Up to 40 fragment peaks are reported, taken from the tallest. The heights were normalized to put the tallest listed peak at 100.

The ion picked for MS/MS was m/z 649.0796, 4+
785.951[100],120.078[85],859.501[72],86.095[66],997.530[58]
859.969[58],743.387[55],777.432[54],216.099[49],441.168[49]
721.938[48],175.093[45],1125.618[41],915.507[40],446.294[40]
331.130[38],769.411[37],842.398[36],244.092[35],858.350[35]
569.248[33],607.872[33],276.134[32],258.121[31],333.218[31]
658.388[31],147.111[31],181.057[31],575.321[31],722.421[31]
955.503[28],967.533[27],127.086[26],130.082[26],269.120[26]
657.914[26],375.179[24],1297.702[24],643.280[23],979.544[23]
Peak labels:
y1: 147.111
y3: 333.218
y4: 446.294
y13 2+: 785.951
y13-NH3 2+: 777.432
b9-H2O: 858.350
a2: 175.093
GAS internal: 216.099
DGA internal: 244.092
imm(L/I): 86.095
imm(F): 120.078
Matches:
* AMSQDGASQFQEVIRQELELSVK (0.60)

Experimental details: The sample under study is from Homo sapiens. Experimental condition: material: induced pluripotent stem cells; strain: 32R1-P32. Enzymatic digestion was performed using trypsin. For these measurements the instrument was TripleTOF 5600.